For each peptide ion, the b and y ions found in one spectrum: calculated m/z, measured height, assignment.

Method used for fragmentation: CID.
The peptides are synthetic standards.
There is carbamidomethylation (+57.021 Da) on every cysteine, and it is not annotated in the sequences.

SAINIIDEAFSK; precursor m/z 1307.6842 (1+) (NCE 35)
381.213   9 y3
386.203   4 b4
452.250   39 y4
499.287   29 b5
581.293   100 y5
612.372   18 b6
696.320   87 y6
727.398   18 b7
809.404   60 y7
856.441   22 b8
922.488   28 y8
927.478   75 b9
1036.531   53 y9
1074.547   35 b10
1149.615   34 y10
1161.579   23 b11
1220.652   1 y11